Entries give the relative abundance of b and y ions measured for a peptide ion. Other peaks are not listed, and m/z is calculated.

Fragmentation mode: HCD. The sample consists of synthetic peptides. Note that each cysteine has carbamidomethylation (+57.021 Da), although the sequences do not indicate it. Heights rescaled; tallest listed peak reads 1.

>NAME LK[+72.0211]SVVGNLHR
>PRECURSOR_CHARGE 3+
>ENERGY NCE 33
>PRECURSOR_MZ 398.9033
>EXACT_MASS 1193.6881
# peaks
(156.593, 0.043) y2^2
(175.119, 0.569) y1
(201.123, 0.026) b3^2
(213.135, 0.048) y3^2
(298.667, 0.071) y5^2
(312.178, 0.339) y2
(314.207, 0.278) b2
(348.201, 0.118) y6^2
(397.735, 0.017) y7^2
(401.239, 0.191) b3
(425.262, 0.203) y3
(500.308, 0.060) b4
(539.305, 0.157) y4
(596.326, 1.000) y5
(695.395, 0.780) y6
(794.463, 0.132) y7
(881.495, 0.161) y8

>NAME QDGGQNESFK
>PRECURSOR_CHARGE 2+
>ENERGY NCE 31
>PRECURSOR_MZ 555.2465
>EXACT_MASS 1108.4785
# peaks
(147.113, 1.000) y1
(244.093, 0.281) b2
(294.181, 0.317) y2
(301.114, 0.027) b3
(312.653, 0.008) y5^2
(358.136, 0.224) b4
(376.682, 0.034) y6^2
(381.213, 0.513) y3
(405.193, 0.027) y7^2
(510.256, 0.303) y4
(624.299, 0.480) y5
(729.280, 0.007) b7
(752.357, 0.154) y6
(809.379, 0.158) y7
(866.400, 0.347) y8
(963.380, 0.024) b9
(981.427, 0.142) y9

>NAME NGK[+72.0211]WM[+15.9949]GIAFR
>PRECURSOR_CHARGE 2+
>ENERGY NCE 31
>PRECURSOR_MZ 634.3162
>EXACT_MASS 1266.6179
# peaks
(172.072, 0.137) b2
(175.119, 0.478) y1
(322.187, 0.241) y2
(372.188, 1.000) b3
(393.224, 0.579) y3
(438.208, 0.008) b7^2
(448.726, 0.058) y7^2
(506.309, 0.189) y4
(548.784, 0.014) y8^2
(558.267, 0.061) b4
(563.330, 0.661) y5
(705.302, 0.034) b5
(710.365, 0.603) y6
(875.408, 0.014) b7
(896.445, 0.958) y7
(1096.561, 0.027) y8
(1153.582, 0.016) y9

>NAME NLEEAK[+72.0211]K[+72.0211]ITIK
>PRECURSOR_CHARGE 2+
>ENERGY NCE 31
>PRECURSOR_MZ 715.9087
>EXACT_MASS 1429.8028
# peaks
(147.113, 0.991) y1
(228.134, 1.000) b2
(260.197, 0.153) y2
(357.177, 0.430) b3
(361.245, 0.329) y3
(437.784, 0.012) y6^2
(474.329, 0.379) y4
(486.219, 0.175) b4
(537.824, 0.014) y8^2
(557.257, 0.014) b5
(586.314, 0.088) b9^2
(602.345, 0.235) y9^2
(642.856, 0.042) b10^2
(658.887, 0.046) y10^2
(674.445, 0.366) y5
(874.561, 0.208) y6
(945.598, 0.562) y7
(957.489, 0.088) b7
(1070.573, 0.031) b8
(1074.641, 0.378) y8
(1171.620, 0.030) b9
(1203.683, 0.527) y9

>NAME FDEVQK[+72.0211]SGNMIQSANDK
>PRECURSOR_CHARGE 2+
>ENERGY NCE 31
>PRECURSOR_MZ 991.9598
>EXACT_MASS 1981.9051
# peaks
(147.113, 0.227) y1
(262.140, 0.284) y2
(263.103, 0.727) b2
(376.183, 0.376) y3
(392.145, 1.000) b3
(447.220, 0.236) y4
(482.225, 0.048) b8^2
(491.214, 0.245) b4
(534.252, 0.648) y5
(662.310, 0.366) y6
(768.854, 0.068) b13^2
(775.394, 0.046) y7
(796.391, 0.038) y14^2
(1020.478, 0.052) y9
(1077.485, 0.469) b9
(1077.499, 0.469) y10
(1164.531, 0.457) y11
(1364.647, 0.446) y12
(1492.706, 0.350) y13

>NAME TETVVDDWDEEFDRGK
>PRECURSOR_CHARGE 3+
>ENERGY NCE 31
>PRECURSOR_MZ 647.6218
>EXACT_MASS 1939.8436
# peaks
(147.113, 0.612) y1
(180.621, 0.012) y3^2
(204.134, 0.069) y2
(231.098, 1.000) b2
(360.235, 0.083) y3
(431.214, 0.052) b4
(475.262, 0.150) y4
(498.225, 0.051) y8^2
(530.282, 0.016) b5
(591.265, 0.124) y9^2
(706.292, 0.209) y11^2
(751.373, 0.070) y6
(755.826, 0.449) y12^2
(805.360, 0.148) y13^2
(855.884, 0.291) y14^2
(880.416, 0.219) y7
(995.443, 0.049) y8
(1061.442, 0.014) b9
(1181.522, 0.053) y9
(1296.549, 0.082) y10
(1411.576, 0.133) y11

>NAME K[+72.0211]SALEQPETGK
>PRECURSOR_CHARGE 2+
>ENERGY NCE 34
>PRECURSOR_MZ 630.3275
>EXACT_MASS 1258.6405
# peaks
(147.113, 0.196) y1
(204.134, 0.113) y2
(288.155, 0.257) b2
(305.182, 0.268) y3
(359.193, 0.491) b3
(434.225, 0.042) y4
(472.277, 0.060) b4
(531.277, 1.000) y5
(601.319, 0.039) b5
(659.336, 0.117) y6
(729.378, 0.041) b6
(788.378, 0.274) y7
(901.463, 0.264) y8
(955.473, 0.034) b8
(972.500, 0.458) y9
(1059.532, 0.421) y10

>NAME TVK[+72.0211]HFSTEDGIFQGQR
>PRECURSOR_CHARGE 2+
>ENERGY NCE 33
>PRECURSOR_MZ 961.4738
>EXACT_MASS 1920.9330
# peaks
(175.119, 0.130) y1
(201.123, 0.057) b2
(303.178, 0.019) y2
(360.199, 0.117) y3
(401.239, 0.310) b3
(488.258, 0.085) y4
(538.298, 0.271) b4
(619.294, 0.015) y11^2
(635.326, 0.151) y5
(685.367, 0.149) b5
(748.410, 0.028) y6
(761.358, 0.380) y13^2
(772.399, 0.052) b6
(805.432, 0.714) y7
(861.416, 0.212) y14^2
(920.458, 0.195) y8
(1002.489, 0.020) b8
(1049.501, 0.177) y9
(1117.516, 0.057) b9
(1150.549, 0.285) y10
(1174.537, 0.029) b10
(1237.581, 1.000) y11
(1287.622, 0.045) b11
(1384.649, 0.958) y12
(1434.690, 0.016) b12
(1521.708, 0.353) y13
(1562.749, 0.017) b13
(1721.824, 0.058) y14

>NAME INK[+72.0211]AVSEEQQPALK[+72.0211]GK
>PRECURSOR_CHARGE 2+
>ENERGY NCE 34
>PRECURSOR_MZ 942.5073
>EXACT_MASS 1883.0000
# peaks
(147.113, 0.047) y1
(204.134, 0.252) y2
(228.134, 0.073) b2
(404.250, 0.457) y3
(428.250, 0.678) b3
(499.287, 0.206) b4
(517.334, 0.182) y4
(588.372, 0.055) y5
(598.356, 0.084) b5
(685.424, 1.000) y6
(813.483, 0.070) y7
(941.541, 0.079) y8
(1070.584, 0.113) y9
(1199.627, 0.157) y10
(1286.659, 0.592) y11
(1385.727, 0.294) y12
(1456.764, 0.183) y13